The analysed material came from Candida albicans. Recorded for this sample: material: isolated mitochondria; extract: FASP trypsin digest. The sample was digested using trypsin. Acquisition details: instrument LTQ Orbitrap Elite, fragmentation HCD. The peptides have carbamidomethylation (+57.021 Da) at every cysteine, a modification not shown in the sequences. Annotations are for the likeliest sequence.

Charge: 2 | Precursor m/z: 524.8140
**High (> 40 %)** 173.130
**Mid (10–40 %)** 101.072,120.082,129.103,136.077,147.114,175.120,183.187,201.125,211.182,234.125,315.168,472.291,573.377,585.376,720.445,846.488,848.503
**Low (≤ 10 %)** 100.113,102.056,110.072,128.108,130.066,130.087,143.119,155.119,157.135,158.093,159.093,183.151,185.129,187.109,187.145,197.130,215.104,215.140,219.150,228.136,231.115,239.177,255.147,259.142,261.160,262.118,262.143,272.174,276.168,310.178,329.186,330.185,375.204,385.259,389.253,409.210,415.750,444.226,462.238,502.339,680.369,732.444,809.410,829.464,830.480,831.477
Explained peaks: imm Q at 101.072, imm F at 120.082, internal-AL-CO at 157.135, y1-NH3 at 158.093, a2 at 173.130, y1 at 175.120, internal-AL at 185.129, internal-LT-CO at 187.145, internal-LT-H2O at 197.130, b2 at 201.125, internal-LT at 215.140, y2-NH3 at 259.142, y2 at 276.168, b3 at 329.186, y3 at 389.253, y7-H2O++ at 415.750, y8-H2O++ at 472.291, y4 at 502.339, y5 at 573.377, y6 at 720.445, y7-NH3 at 831.477, y7 at 848.503
Best candidate: SLQFALLTR
P(correct): 99%
Modified residues: none | Formula: C48H81N13O13 | Monoisotopic mass: 1047.6077 Da | Error: +5.5 ppm | Explained intensity: 54% | Bond coverage: 7 of 8 | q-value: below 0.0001 | Protein match: Phosphatidylinositol-3-phosphatase (SAC1, A0A1D8PEV5) | Position in protein: 194-202 | Order not fixed by the main ion series: S1-L2